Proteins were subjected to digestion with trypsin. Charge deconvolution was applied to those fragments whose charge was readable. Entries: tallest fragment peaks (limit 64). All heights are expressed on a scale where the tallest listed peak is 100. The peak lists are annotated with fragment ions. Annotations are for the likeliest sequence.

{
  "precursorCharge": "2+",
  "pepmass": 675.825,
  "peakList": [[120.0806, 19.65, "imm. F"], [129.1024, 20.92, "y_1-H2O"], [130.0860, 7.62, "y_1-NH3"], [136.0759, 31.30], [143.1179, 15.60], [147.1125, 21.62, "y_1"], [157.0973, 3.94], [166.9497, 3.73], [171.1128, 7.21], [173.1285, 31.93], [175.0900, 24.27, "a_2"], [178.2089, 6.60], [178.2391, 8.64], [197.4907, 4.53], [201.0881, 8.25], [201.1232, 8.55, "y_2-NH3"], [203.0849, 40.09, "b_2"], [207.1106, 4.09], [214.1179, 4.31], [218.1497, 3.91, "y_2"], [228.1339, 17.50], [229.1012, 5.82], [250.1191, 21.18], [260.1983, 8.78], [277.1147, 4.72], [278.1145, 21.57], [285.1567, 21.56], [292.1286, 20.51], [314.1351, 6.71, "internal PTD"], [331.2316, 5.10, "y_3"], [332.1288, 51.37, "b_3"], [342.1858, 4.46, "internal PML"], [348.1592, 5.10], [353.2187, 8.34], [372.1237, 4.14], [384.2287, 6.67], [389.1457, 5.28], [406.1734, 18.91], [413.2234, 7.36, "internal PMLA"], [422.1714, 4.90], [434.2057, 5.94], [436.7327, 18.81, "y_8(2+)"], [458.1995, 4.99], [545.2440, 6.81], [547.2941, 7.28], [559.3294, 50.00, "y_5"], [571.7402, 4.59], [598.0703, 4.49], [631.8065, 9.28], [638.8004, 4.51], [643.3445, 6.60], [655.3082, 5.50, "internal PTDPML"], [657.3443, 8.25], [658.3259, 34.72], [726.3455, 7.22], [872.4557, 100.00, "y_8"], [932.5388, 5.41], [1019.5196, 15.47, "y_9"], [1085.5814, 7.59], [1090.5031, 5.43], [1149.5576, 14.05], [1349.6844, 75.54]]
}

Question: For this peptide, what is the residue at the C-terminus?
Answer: Lysine, written K.

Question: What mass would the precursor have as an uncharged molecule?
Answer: Neutral mass: 1349.635 Da; formula: (m/z − 1.00728) × 2.

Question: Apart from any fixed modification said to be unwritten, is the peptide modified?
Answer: No, there is none to report.

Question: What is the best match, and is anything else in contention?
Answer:
1. MAEFPTDPMLAK (confidence 99%)

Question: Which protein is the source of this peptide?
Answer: RNA helicase (LOC118273201, A0A2H1WMD2, Spodoptera frugiperda), residues 658 to 669; the same sequence is also encoded elsewhere (other genes: 1).